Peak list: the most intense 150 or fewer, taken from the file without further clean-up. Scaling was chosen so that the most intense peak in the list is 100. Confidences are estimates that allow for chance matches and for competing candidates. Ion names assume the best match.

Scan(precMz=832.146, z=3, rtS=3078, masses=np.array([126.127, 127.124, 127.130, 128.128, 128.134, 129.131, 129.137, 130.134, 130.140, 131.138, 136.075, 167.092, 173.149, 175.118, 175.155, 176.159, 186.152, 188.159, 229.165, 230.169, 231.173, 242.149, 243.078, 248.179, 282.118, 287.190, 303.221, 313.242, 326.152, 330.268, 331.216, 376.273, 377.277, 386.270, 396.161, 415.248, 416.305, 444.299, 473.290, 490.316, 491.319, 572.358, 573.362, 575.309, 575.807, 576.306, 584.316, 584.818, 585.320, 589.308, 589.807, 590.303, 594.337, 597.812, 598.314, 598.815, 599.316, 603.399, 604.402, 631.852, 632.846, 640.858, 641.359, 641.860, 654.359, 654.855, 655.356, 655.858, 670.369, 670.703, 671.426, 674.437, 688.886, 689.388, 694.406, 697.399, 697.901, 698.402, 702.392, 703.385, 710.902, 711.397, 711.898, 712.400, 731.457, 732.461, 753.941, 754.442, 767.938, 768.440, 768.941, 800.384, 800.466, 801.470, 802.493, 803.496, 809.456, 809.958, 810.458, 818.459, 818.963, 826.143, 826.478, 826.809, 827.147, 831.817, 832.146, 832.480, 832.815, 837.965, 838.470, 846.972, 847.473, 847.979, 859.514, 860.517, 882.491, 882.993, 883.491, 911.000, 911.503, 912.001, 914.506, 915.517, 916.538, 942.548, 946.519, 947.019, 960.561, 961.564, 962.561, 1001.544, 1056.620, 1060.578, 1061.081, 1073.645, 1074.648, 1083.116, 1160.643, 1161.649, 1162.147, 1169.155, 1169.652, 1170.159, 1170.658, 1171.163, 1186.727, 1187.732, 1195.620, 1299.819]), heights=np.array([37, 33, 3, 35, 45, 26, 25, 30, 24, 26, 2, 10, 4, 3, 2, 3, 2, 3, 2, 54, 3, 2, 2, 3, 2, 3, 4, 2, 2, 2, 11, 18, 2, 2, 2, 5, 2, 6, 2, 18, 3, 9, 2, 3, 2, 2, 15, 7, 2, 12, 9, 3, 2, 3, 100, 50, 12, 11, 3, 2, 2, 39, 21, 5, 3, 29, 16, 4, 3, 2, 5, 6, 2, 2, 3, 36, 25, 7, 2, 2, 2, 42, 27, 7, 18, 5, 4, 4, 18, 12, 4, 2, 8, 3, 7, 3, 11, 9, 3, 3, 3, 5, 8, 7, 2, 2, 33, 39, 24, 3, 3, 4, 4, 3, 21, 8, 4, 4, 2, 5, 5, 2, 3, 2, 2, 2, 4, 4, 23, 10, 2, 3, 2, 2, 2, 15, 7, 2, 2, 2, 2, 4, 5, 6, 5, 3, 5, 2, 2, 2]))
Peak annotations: y1 at 376.273 | y2 at 490.316 | y3 at 603.399 | y4 at 674.437 | y5 at 731.457 | y6 at 802.493 | y7 at 859.514 | y8 at 960.561 | y9 at 1073.645 | y10 at 1186.727 | y11 at 1299.819 | b1 at 331.216 | b2 at 444.299 | b3 at 572.358 | b4 at 671.426 | b5 at 800.466 | b6 at 914.506 | b7 at 1001.544 | b8 at 1195.620 | b8++ at 598.314 | b9++ at 654.855 | b10++ at 711.397 | b11++ at 767.938 | b12++ at 818.459 | b13++ at 846.972 | b14++ at 882.491 | b15++ at 911.000 | b16++ at 946.519 | y2-NH3 at 473.290 | y8-H2O at 942.548 | y9-NH3 at 1056.620 | b8-H2O++ at 589.308 | b10-H2O++ at 702.392 | b12-H2O++ at 809.456 | b13-H2O++ at 837.965 | a1 at 303.221 | a2 at 416.305 | parent-H2O+++ at 826.143 | parent+++ at 832.146 | int. IQ at 242.149 | int. SH[Carbamidomethyl] at 282.118 | int. NSH[Carbamidomethyl] at 396.161 | whole tag at 230.169 | reporter ion at 126.127 | reporter ion at 127.124 | reporter ion at 127.130 | reporter ion at 128.128 | reporter ion at 128.134 | reporter ion at 129.131 | reporter ion at 129.137 | reporter ion at 130.134 | reporter ion at 130.140 | reporter ion at 131.138 | whole tag isotope at 231.173 | y1 isotope at 377.277 | y2 isotope at 491.319 | b3 isotope at 573.362 | b8-H2O++ isotope at 589.807 | b8-H2O++ 2nd isotope at 590.303 | b8++ isotope at 598.815 | b8++ 2nd isotope at 599.316 | y3 isotope at 604.402 | b9++ isotope at 655.356 | b9++ 2nd isotope at 655.858 | b10++ isotope at 711.898 | b10++ 2nd isotope at 712.400 | y5 isotope at 732.461 | b11++ isotope at 768.440 | b11++ 2nd isotope at 768.941 | b5 isotope at 801.470 | y6 isotope at 803.496 | b12-H2O++ isotope at 809.958 | b12-H2O++ 2nd isotope at 810.458 | b12++ isotope at 818.963 | parent-H2O+++ isotope at 826.478 | parent-H2O+++ 2nd isotope at 826.809 | parent-H2O+++ 3rd isotope at 827.147 | parent+++ isotope at 832.480 | parent+++ 2nd isotope at 832.815 | b13-H2O++ isotope at 838.470 | b13++ isotope at 847.473 | b13++ 2nd isotope at 847.979 | y7 isotope at 860.517 | b14++ isotope at 882.993 | b14++ 2nd isotope at 883.491 | b15++ isotope at 911.503 | b15++ 2nd isotope at 912.001 | b6 isotope at 915.517 | b16++ isotope at 947.019 | y8 isotope at 961.564 | y8 2nd isotope at 962.561 | y9 isotope at 1074.648 | y10 isotope at 1187.732
Call: [TMT6plex]-TIQVENSH[Carbamidomethyl]LILTGAGALNK[TMT6plex]
How sure: high, 90%
Modified residues: a TMT 6/10/11-plex tag on the N-terminus, carbamidomethylation on H8 and a TMT 6/10/11-plex tag on K19
Calculated mass: 2493.4321 Da
Share of listed intensity explained: 80%
Cleavages seen: 18 of 18
Taxon: Mus musculus
Precursor neutral mass: 2493.416 Da

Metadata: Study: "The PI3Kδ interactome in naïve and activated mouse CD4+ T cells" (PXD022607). Origin (species): Mus musculus. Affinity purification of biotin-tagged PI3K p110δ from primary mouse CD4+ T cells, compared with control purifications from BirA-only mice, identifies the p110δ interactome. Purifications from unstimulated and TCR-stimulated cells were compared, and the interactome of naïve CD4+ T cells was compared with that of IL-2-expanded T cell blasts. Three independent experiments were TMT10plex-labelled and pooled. The protease here was trypsin. Data were collected with HCD fragmentation on Q Exactive Plus.